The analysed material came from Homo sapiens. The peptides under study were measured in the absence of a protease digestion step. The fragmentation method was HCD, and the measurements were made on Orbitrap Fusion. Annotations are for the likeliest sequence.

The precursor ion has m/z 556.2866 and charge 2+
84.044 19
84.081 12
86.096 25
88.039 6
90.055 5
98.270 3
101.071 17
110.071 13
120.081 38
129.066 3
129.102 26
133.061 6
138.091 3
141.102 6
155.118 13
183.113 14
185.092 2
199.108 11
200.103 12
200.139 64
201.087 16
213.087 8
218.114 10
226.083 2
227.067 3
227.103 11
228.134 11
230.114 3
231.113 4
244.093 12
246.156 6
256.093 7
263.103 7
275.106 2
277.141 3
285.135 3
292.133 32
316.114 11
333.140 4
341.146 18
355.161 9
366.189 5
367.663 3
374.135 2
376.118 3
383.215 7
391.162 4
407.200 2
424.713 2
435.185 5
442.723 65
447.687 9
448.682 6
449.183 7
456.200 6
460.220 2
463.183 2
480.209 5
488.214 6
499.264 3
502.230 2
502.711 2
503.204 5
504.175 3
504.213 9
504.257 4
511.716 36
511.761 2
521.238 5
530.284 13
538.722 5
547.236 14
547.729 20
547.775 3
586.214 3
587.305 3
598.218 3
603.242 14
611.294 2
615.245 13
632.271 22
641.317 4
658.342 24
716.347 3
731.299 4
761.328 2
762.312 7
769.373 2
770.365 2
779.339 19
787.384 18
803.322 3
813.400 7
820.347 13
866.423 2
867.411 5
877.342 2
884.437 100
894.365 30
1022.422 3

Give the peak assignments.
y(1) 90.055; y(2) 246.156; y(3) 383.215; y(4) 530.284; y(5) 658.342; y(6) 787.384; y(7) 884.437; y(7)++ 442.723; y(8)++ 499.264; b(2) 228.134; b(7) 866.423; b(8)++ 511.761; y(3)-NH3 366.189; y(5)-NH3 641.317; y(6)-H2O 769.373; y(6)-NH3 770.365; y(7)-NH3 867.411; a(2) 200.139; p-NH3++ 547.775; internal-PEQ 355.161; internal-PEQF 502.230; imm. E-H2O 84.044; imm. L/I 86.096; imm. Q 101.071; imm. H 110.071; imm. F 120.081

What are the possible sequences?
1. NLPEQFHRA (confidence 99%)

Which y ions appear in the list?
y1, y2, y3, y4, y5, y6, y7 and y8.